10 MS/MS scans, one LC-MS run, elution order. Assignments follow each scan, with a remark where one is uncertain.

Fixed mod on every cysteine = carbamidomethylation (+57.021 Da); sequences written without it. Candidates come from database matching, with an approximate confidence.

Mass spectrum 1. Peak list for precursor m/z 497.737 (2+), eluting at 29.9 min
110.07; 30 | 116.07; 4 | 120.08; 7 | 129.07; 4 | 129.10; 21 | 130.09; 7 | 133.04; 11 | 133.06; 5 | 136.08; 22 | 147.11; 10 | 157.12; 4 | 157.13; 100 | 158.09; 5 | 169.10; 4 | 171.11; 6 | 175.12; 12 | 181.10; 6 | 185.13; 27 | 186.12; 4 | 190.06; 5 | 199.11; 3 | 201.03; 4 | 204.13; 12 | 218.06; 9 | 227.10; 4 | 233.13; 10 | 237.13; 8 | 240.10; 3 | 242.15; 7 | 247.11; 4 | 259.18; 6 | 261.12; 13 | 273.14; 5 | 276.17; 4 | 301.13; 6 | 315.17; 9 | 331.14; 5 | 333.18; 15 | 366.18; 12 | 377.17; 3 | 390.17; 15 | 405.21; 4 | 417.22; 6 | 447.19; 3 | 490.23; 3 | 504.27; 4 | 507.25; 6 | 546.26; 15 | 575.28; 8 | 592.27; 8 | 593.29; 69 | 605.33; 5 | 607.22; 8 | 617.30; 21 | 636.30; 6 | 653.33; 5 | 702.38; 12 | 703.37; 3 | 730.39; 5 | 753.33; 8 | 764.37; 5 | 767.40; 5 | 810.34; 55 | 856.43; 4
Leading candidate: ALGCPYEGK
Confidence: 0.99
Mods: only the fixed ones
Species: Homo sapiens
Fragment annotation:
mz,ion
157.13,a2
593.29,y5
810.34,y7
185.13,b2
136.08,imm. Y
129.10,y1-H2O
390.17,internal PYE
333.18,y3
261.12,internal PY
204.13,y2
133.04,imm. C(cam)
233.13,internal PY-CO
147.11,y1
315.17,y3-H2O
218.06,internal GC
753.33,y6
575.28,y5-H2O
242.15,b3
130.09,y1-NH3
171.11,internal LG
331.14,internal LGC
190.06,internal GC-CO
186.12,y2-H2O
447.19,internal PYEG
377.17,y6++

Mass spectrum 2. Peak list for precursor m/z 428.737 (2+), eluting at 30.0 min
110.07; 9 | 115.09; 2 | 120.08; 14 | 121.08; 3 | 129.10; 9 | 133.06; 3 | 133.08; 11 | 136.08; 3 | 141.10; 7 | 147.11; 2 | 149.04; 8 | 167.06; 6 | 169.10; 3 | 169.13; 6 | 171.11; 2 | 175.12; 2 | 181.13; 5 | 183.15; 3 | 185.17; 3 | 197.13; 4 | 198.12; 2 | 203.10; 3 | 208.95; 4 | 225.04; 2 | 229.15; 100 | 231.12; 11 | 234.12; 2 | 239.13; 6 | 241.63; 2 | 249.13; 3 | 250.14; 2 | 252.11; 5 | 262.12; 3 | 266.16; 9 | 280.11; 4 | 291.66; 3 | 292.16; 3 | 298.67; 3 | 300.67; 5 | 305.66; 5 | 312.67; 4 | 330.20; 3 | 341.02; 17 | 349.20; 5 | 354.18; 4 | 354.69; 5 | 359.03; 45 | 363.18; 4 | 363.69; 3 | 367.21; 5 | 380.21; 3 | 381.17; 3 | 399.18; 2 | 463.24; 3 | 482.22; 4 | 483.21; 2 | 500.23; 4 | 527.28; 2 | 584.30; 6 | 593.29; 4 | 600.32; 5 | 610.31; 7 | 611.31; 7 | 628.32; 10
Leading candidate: KHNFTPL
Confidence: 0.80
Fragment annotation:
mz,ion
229.15,y2
120.08,imm. F
628.32,b5
110.07,imm. H
266.16,b2
611.31,b5-NH3
610.31,b5-H2O
252.11,internal HN
305.66,b5-H2O++
600.32,a5
363.18,b3-NH3
354.18,b6-H2O++
500.23,internal HNFT
262.12,internal NF
380.21,b3
249.13,b2-NH3
330.20,y3
527.28,b4
234.12,internal NF-CO
399.18,internal HNF

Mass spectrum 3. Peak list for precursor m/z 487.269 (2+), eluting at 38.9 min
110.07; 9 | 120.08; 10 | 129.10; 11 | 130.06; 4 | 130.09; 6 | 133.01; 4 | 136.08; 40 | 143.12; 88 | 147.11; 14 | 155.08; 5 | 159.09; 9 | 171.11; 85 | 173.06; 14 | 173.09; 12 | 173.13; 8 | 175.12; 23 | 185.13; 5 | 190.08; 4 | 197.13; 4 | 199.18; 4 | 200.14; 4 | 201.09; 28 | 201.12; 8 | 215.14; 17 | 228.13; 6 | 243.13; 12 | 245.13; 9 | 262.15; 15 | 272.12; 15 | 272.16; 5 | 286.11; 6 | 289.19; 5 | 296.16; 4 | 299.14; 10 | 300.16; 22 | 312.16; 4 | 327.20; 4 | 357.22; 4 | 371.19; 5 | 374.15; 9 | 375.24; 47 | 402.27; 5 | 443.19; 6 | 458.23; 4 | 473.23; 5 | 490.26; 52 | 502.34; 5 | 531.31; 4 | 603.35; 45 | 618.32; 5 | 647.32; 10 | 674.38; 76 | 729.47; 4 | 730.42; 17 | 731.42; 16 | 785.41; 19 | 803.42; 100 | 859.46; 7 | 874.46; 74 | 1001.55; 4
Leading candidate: VAEALDISR
Confidence: 0.99
Mods: none
Species: Homo sapiens
Fragment annotation:
mz,ion
803.42,y7
143.12,a2
171.11,b2
674.38,y6
874.46,y8
490.26,y4
375.24,y3
603.35,y5
201.09,internal AE
175.12,y1
300.16,b3
785.41,y7-H2O
262.15,y2
272.12,internal AEA
173.09,internal AE-CO
245.13,y2-NH3
201.12,internal IS
173.13,internal IS-CO
473.23,y4-NH3
371.19,b4
272.16,a3
185.13,internal AL
357.22,y3-H2O

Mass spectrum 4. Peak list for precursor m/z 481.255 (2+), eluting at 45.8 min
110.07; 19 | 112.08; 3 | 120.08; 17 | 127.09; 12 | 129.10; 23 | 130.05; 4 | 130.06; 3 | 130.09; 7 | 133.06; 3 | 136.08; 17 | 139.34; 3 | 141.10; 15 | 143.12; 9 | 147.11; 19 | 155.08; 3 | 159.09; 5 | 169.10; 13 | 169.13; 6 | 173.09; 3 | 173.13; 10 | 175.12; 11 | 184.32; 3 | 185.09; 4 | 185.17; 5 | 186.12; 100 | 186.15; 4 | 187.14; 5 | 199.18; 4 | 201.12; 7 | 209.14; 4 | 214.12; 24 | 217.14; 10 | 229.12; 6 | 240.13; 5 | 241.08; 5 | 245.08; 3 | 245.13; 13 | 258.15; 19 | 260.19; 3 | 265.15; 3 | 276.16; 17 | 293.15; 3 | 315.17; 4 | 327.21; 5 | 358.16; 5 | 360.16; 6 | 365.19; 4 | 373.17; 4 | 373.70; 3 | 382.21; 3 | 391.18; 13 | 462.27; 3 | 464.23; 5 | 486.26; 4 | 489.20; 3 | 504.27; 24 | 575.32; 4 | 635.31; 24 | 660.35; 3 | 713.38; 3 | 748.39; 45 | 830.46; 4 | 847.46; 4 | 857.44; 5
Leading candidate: NVLMLDEK
Confidence: 0.99
Mods: none
Species: Homo sapiens
Fragment annotation:
mz,ion
186.12,a2
748.39,y6
214.12,b2
504.27,y4
635.31,y5
129.10,y1-H2O
147.11,y1
258.15,y2-H2O
276.16,y2
391.18,y3
245.13,internal LM
217.14,internal LM-CO
130.09,y1-NH3
201.12,internal LD-CO
229.12,internal LD
360.16,internal MLD
358.16,internal LDE
327.21,b3
486.26,y4-H2O
847.46,y7
373.17,y3-H2O
489.20,internal MLDE
245.08,internal DE

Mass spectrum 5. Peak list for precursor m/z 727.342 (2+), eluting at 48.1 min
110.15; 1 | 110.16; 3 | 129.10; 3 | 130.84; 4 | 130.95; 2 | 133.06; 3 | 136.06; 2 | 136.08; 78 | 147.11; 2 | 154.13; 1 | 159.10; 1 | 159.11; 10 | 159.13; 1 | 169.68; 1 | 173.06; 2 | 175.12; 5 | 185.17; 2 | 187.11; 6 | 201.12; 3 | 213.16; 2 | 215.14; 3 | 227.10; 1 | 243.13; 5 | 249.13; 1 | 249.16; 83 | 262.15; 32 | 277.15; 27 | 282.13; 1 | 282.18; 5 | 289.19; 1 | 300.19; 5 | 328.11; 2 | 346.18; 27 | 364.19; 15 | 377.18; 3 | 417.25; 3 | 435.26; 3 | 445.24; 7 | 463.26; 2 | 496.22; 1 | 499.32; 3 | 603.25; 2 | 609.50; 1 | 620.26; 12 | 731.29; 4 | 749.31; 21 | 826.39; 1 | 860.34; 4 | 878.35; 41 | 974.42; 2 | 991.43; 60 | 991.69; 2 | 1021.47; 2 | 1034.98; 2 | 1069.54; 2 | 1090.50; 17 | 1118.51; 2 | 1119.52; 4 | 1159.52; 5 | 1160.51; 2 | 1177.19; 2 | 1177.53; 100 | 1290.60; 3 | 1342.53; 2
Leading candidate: YISVLEENEDSR
Confidence: 0.99
Mods: none
Species: Homo sapiens
Fragment annotation:
mz,ion
1177.53,y10
249.16,a2
136.08,imm. Y
991.43,y8
878.35,y7
262.15,y2
346.18,b3-H2O
277.15,b2
749.31,y6
1090.50,y9
364.19,b3
620.26,y5
159.11,internal SV-CO
445.24,b4-H2O
187.11,internal SV
243.13,internal LE
282.18,internal ISV-H2O
300.19,internal ISV
175.12,y1
1159.52,y10-H2O
860.34,y7-H2O
731.29,y6-H2O
377.18,y3
201.12,internal IS
215.14,internal LE-CO
435.26,a4
185.17,internal VL-CO
1160.51,y10-NH3
463.26,b4
213.16,internal VL
496.22,y8++

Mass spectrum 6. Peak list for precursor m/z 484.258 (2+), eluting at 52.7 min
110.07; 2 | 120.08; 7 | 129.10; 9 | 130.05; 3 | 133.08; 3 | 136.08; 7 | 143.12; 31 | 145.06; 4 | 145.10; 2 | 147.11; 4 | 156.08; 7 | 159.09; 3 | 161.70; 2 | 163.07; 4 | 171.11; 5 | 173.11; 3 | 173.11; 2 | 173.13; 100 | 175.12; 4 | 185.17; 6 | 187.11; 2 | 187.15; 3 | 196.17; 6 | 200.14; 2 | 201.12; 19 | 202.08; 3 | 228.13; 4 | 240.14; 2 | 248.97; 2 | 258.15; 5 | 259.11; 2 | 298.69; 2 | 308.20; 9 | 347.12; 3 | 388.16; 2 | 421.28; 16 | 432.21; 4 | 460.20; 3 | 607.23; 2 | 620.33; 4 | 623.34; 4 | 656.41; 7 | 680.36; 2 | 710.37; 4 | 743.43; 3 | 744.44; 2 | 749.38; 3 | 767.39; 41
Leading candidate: SLGSSDLK[Methyl]F
Confidence: 0.90
Mods: methylation on K8
Species: Homo sapiens
Fragment annotation:
mz,ion
173.13,a2
767.39,y7
143.12,internal LG-CO
201.12,b2
421.28,y3
308.20,y2
120.08,imm. F
258.15,b3
171.11,internal LG
710.37,y6
145.06,internal GS
623.34,y5
432.21,b5
749.38,y7-H2O
347.12,internal GSSD
240.14,b3-H2O

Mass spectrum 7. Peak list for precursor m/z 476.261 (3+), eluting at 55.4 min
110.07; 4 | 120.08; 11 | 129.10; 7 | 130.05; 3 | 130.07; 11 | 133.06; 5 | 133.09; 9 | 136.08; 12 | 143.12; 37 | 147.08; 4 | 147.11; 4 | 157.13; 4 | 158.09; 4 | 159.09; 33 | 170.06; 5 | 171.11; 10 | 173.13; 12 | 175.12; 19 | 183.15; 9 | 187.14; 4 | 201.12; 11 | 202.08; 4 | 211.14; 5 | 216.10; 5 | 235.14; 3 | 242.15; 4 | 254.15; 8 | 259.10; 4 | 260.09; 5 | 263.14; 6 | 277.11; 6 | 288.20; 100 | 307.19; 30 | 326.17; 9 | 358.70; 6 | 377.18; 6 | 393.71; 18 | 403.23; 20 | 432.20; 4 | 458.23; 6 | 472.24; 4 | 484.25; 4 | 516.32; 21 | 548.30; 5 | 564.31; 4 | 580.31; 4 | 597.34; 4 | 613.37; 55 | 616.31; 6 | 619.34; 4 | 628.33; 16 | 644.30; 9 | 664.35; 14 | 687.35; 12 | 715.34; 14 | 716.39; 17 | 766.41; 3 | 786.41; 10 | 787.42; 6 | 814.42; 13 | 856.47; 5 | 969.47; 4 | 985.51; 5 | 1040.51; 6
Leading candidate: VAEK[Methyl]EGWPLDIR
Confidence: 0.85
Mods: methylation on K4
Species: Homo sapiens
Fragment annotation:
mz,ion
288.20,y2
613.37,y5
143.12,a2
159.09,imm. W
307.19,y5++
516.32,y4
403.23,y3
175.12,y1
628.33,b6
664.35,y11++
814.42,b7
171.11,b2
183.15,internal PL-CO
326.17,internal PLD
985.51,y8
211.14,internal PL
856.47,y7
484.25,y8-H2O++
564.31,y9++
472.24,internal AEK[Methyl]E
158.09,y1-NH3

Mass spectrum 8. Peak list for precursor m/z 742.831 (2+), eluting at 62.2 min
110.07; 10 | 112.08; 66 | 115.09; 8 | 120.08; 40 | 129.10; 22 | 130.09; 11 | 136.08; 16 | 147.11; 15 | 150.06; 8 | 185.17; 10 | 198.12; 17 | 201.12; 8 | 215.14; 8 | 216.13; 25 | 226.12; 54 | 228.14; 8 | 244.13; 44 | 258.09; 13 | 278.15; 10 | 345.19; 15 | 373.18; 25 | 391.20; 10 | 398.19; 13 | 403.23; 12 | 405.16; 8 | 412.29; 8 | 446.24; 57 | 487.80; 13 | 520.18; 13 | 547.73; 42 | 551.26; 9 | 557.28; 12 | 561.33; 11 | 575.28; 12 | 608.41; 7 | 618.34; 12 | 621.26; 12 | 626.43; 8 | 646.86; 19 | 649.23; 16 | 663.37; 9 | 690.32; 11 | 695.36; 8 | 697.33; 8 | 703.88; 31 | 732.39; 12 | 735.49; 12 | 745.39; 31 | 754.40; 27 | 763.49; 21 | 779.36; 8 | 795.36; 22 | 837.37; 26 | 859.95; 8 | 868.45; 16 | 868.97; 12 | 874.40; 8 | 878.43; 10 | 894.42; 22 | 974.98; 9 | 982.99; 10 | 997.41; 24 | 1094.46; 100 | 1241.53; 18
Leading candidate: K[Formyl]SFPCFDEPAMK
Confidence: 0.90
Mods: formylation on K1
Species: Homo sapiens
Fragment annotation:
mz,ion
1094.46,y9
446.24,y4
226.12,b2-H2O
244.13,b2
547.73,y9++
120.08,imm. F
837.37,y7
373.18,b3-H2O
216.13,a2
997.41,y8
129.10,a1
795.36,b6
1241.53,y10
649.23,internal PCFDE
147.11,y1
520.18,internal PCFD
258.09,internal PC
575.28,y5
557.28,y5-H2O
621.26,y10++
130.09,y1-NH3
690.32,y6
278.15,y2
391.20,b3
405.16,internal FPC

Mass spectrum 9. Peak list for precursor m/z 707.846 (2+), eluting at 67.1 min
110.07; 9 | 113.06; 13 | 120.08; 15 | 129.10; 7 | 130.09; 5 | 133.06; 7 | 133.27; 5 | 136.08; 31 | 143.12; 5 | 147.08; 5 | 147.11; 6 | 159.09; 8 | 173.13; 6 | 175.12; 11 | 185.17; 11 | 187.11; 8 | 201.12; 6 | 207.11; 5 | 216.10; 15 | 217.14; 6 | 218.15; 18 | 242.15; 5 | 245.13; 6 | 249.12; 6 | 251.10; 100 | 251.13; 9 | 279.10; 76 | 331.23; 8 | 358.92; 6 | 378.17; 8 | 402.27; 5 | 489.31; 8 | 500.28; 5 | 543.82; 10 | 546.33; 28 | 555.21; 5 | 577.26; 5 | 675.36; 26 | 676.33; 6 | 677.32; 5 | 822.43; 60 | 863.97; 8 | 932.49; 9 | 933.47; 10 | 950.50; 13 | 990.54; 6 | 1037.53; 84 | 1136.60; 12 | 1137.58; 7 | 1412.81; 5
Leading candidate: unidentified

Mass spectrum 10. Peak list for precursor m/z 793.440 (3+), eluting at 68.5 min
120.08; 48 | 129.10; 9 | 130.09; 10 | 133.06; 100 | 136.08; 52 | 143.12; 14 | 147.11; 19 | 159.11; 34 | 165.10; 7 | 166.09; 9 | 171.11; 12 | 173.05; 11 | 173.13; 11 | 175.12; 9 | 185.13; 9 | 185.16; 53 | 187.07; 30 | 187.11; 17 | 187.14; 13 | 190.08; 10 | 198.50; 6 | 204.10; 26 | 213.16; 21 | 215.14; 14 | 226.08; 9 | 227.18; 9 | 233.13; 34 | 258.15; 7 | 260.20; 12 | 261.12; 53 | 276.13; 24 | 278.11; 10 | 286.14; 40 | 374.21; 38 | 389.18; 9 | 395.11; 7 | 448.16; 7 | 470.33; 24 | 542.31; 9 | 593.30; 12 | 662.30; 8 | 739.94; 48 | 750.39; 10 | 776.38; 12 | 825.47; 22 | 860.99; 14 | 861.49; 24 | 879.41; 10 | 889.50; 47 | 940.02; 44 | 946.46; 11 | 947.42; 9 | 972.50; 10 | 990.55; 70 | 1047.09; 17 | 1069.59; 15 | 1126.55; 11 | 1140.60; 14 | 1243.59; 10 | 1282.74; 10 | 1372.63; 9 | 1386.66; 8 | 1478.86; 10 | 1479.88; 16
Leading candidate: no confident match

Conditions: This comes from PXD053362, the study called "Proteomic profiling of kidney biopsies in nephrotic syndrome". The sample derives from Homo sapiens. Recorded for this sample: material: laser-microdissected kidney biopsy tissue (FFPE); clinical group: idiopathic nephrotic syndrome. Protein digestion was performed with trypsin. Data were collected with HCD fragmentation on Orbitrap Exploris 480.